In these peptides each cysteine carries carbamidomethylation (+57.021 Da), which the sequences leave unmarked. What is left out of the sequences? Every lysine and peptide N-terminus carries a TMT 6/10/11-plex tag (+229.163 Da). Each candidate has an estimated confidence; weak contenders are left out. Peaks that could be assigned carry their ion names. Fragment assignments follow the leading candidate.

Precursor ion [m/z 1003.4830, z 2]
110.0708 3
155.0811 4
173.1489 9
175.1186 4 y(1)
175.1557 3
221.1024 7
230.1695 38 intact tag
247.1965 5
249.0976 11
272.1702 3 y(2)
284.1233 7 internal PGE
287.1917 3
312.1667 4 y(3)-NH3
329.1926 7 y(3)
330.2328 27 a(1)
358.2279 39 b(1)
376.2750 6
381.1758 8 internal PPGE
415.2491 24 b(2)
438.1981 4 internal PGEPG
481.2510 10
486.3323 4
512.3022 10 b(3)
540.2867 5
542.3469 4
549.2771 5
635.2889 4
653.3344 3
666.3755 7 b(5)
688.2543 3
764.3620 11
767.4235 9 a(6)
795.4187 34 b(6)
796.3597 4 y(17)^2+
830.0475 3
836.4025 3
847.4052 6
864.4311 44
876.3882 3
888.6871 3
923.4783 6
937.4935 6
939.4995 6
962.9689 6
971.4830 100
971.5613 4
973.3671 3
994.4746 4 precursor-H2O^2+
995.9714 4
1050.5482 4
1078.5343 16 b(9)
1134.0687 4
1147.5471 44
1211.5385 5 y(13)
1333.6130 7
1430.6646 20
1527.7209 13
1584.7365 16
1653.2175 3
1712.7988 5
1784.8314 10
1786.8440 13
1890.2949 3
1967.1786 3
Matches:
#1 QGPPGEPGEP[Oxidation]GGSGPMGPR, leaning
#2 QGPPGEPGEPGGSGPM[Oxidation]GPR, doubtful
#3 QGPPGEPGEPGGSGP[Oxidation]MGPR, doubtful
The site of the modification is ambiguous.

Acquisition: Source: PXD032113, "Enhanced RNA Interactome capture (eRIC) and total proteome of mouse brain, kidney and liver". The analysed material came from Mus musculus. Peptides were produced with trypsin as the protease. Mass spectrometer: Orbitrap Fusion Lumos.